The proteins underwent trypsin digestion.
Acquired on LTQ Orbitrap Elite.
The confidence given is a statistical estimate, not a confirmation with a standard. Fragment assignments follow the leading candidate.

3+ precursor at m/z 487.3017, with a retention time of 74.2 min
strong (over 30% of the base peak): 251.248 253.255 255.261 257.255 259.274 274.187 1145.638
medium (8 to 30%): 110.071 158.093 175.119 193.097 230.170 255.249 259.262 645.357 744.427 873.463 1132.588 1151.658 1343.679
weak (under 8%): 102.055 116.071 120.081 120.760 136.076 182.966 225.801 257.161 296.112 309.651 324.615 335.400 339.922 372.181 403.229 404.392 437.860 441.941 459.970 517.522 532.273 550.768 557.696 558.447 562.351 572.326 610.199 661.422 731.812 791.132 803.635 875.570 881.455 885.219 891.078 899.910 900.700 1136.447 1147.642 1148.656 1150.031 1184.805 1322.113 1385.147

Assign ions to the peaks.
[(175.119, "y(1) +R"), (274.187, "y(2) +V"), (403.229, "y(3) +E"), (532.273, "y(4) +E"), (645.357, "y(5) +I"), (744.427, "y(6) +V"), (873.463, "y(7) +E"), (158.093, "y(1)-NH3"), (257.161, "y(2)-NH3"), (102.055, "E immonium"), (230.170, "tag ion")]

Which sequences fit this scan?
#1 (+229.16)-K(+229.16)EVIEEVR (0.99)